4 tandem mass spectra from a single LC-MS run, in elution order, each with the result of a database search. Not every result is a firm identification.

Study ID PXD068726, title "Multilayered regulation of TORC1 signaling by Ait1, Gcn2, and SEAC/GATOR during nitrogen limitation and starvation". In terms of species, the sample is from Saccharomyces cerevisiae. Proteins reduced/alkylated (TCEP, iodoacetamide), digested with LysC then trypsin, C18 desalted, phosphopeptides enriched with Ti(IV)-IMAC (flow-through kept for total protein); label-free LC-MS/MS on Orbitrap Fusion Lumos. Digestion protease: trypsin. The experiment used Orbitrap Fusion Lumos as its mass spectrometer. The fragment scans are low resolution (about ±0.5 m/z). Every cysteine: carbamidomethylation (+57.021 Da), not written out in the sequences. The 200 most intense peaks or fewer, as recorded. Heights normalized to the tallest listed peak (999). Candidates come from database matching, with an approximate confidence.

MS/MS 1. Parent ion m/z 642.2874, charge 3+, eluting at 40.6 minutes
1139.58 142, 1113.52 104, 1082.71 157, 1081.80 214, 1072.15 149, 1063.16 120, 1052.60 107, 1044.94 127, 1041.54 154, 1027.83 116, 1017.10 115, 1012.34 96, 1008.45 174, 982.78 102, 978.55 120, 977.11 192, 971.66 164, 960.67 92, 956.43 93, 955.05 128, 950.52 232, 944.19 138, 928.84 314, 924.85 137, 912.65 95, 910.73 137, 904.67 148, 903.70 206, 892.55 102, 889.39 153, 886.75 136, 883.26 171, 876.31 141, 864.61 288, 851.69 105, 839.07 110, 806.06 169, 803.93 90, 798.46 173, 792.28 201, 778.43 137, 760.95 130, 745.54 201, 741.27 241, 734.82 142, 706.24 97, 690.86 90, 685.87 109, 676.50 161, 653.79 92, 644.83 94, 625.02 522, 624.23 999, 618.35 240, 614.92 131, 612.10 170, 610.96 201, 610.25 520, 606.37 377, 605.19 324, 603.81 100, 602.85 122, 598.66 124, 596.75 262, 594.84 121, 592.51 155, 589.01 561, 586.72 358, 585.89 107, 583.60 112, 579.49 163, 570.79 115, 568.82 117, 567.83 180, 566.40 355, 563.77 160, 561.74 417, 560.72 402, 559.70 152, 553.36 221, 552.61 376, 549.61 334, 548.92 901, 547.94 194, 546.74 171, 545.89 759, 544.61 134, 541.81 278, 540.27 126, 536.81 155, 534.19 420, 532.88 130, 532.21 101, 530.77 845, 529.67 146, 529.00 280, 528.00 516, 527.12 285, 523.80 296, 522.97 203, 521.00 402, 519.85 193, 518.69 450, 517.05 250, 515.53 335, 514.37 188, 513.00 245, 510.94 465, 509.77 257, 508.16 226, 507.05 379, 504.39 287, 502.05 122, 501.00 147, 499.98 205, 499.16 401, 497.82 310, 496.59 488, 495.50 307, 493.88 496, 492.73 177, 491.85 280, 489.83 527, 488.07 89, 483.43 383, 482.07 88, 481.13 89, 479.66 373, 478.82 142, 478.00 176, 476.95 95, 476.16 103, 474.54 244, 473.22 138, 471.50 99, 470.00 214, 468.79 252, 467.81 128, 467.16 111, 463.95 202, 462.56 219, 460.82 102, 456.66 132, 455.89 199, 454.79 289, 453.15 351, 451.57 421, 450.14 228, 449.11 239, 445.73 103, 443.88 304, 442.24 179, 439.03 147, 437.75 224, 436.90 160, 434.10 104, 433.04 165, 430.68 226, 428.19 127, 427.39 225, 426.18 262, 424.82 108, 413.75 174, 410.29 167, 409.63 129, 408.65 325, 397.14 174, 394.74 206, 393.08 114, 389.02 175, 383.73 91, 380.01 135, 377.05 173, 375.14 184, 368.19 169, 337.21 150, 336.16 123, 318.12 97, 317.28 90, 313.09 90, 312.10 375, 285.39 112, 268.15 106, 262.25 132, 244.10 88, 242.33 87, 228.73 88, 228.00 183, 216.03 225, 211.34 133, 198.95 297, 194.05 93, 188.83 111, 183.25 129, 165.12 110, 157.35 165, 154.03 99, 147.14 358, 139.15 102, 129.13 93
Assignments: none
Leading candidate: unidentified

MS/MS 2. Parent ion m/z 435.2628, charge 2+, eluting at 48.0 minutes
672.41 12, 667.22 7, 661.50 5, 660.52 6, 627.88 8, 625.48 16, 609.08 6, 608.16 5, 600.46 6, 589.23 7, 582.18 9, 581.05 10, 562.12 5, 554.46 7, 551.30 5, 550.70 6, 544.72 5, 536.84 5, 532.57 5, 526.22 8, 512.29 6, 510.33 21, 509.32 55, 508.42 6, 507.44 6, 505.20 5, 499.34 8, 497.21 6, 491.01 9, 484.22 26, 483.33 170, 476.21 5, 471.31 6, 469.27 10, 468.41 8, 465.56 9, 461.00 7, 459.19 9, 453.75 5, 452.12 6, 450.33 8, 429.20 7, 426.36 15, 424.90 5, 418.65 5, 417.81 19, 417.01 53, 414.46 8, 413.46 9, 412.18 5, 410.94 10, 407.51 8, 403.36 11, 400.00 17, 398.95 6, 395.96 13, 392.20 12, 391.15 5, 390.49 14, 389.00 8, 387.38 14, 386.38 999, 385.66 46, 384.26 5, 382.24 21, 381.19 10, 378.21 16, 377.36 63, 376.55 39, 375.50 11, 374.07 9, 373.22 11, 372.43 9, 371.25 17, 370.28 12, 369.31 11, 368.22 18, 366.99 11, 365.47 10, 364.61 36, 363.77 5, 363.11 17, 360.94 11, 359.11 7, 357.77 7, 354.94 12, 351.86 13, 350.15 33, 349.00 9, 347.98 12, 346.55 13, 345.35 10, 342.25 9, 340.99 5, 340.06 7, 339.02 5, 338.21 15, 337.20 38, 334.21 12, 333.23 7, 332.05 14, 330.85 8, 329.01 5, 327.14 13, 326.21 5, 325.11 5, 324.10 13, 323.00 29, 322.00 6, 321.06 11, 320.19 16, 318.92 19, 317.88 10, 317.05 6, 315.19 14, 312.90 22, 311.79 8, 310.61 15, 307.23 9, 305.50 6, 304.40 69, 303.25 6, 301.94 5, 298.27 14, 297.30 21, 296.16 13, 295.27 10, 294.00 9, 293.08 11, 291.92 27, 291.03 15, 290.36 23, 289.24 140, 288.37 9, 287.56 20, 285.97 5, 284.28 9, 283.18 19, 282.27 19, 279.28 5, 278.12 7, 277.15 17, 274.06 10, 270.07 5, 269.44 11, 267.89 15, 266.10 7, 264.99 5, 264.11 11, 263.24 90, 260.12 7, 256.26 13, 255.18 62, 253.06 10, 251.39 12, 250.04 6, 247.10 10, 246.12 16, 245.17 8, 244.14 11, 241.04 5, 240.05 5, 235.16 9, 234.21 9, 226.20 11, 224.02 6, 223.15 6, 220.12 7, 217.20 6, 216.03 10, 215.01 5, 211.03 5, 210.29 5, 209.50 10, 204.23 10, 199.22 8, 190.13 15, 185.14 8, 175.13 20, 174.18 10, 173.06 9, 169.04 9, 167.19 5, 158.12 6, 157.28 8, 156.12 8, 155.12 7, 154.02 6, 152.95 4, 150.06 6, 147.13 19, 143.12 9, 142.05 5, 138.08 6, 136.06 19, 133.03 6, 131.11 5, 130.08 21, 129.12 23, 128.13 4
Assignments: none
Leading candidate: unidentified

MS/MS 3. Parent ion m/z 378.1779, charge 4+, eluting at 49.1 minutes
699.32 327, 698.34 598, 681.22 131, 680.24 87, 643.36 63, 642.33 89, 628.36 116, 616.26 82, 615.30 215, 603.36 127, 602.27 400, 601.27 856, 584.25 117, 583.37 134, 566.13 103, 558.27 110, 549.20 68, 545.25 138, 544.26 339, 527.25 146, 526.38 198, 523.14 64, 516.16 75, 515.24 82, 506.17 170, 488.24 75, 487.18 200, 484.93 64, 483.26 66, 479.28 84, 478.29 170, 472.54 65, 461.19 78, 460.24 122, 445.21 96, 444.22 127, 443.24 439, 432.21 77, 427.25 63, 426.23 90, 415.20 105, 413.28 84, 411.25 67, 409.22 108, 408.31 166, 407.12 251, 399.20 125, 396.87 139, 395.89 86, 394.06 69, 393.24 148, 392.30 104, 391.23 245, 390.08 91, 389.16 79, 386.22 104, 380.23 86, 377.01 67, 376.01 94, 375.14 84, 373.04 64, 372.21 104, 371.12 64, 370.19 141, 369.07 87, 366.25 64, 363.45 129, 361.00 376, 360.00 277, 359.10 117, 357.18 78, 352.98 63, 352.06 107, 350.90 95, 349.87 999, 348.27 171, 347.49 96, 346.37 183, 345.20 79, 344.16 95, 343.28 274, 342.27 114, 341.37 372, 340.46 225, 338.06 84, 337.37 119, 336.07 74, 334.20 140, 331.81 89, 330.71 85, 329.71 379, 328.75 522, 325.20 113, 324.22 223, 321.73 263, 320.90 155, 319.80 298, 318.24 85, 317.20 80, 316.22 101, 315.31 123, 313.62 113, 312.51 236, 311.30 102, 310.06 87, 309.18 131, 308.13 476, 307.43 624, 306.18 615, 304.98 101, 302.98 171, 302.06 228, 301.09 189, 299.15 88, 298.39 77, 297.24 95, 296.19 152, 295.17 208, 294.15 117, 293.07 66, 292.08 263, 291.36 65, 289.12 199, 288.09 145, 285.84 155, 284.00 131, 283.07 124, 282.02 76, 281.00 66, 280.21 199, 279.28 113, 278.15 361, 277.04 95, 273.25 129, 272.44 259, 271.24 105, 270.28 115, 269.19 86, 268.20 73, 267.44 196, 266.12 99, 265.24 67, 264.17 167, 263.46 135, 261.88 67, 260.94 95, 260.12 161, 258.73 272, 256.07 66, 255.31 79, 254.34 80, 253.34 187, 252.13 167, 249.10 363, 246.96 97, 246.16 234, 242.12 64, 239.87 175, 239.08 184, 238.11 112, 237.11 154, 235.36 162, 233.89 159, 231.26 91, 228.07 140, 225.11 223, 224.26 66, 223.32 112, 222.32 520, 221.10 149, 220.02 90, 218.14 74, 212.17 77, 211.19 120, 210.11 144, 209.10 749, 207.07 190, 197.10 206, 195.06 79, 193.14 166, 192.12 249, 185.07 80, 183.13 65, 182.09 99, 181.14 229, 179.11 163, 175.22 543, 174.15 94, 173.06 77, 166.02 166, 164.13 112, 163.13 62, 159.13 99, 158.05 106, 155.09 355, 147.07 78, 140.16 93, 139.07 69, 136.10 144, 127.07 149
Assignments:
ion	m/z
y1	175.22
a2	181.14
b2	209.10
y3²⁺	222.32
b3-H2O	278.15
y2	306.18
b6-H3PO4²⁺	308.13
y6²⁺	349.87
y3	443.24
y3+i	444.22
b5-H3PO4	478.29
y4	544.26
y4+i	545.25
y5	601.27
y5+i	602.27
y6	698.34
y6+i	699.32
Leading candidate: AHSIS[Phospho]HVPGTHMR, probability 0.80 or AHS[Phospho]ISHVPGTHMR, probability 0.20

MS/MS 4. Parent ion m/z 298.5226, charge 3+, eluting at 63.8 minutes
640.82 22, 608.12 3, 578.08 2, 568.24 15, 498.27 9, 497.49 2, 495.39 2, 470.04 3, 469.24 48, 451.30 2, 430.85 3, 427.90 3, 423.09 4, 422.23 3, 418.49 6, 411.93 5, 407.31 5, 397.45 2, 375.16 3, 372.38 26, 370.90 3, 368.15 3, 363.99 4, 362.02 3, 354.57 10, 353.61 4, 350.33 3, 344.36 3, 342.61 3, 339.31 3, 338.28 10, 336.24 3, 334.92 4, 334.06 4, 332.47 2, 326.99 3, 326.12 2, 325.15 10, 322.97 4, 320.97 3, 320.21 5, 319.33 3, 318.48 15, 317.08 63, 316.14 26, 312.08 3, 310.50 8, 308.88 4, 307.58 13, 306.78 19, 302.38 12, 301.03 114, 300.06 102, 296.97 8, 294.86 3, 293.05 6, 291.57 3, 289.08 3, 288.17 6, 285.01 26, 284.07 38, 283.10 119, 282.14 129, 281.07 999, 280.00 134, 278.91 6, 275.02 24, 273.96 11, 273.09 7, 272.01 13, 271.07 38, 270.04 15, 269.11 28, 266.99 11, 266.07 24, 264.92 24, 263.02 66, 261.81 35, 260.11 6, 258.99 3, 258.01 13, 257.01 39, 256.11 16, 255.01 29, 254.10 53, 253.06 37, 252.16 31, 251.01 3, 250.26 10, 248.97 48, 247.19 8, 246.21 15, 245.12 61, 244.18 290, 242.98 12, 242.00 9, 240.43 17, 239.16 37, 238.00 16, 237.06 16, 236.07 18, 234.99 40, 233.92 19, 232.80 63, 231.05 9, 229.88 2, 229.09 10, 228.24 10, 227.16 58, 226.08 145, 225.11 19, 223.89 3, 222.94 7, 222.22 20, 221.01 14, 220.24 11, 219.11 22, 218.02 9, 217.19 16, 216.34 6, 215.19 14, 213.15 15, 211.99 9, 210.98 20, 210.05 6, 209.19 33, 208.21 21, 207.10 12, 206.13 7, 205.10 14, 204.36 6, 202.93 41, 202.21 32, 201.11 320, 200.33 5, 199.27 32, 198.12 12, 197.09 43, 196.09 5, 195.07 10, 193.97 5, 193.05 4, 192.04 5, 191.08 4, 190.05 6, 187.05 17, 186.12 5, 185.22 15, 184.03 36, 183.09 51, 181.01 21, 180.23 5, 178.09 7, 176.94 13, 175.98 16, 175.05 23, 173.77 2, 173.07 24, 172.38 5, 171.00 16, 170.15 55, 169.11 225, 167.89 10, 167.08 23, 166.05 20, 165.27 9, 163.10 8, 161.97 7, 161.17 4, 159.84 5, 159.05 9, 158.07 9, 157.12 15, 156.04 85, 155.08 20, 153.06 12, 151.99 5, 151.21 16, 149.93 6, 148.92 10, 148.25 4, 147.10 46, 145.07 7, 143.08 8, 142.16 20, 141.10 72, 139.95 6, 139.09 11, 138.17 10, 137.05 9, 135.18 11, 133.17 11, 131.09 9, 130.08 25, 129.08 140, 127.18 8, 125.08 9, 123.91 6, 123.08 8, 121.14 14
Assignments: none
Leading candidate: no confident match